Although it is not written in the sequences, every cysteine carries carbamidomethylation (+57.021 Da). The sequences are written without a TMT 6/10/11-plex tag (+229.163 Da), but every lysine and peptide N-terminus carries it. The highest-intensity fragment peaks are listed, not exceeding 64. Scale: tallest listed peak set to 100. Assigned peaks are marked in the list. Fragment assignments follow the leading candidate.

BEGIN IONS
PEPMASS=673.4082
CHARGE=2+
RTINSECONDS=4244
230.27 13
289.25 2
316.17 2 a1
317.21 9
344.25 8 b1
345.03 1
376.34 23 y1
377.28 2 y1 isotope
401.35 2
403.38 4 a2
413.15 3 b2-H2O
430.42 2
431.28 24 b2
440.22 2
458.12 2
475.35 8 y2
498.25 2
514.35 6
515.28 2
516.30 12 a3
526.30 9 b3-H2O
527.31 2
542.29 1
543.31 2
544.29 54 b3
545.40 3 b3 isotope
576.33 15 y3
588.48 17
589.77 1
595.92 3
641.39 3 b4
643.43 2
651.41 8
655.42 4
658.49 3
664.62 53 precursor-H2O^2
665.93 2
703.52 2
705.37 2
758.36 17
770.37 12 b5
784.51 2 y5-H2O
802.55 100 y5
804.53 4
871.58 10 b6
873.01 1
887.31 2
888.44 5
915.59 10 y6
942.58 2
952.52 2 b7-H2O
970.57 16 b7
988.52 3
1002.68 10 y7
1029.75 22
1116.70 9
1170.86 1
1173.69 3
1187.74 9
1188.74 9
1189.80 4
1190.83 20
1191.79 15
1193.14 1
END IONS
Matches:
1. NSLPETVK 0.99
Backbone bonds with an ion: 7 of 7
Protein match: Eukaryotic translation initiation factor 6 (EIF6, A0ABQ8UQ46)
Organism: Paratrimastix pyriformis

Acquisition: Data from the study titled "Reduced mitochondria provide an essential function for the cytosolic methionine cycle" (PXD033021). The sample was sourced from Paratrimastix pyriformis. Sample details: material: cells; tmt channels: differential centrifugation subcellular fractions (LOPIT). For digestion, trypsin was used. Note that the data were acquired on Orbitrap Fusion with CID fragmentation. Low-resolution MS/MS; allow 0.5 m/z on fragment masses.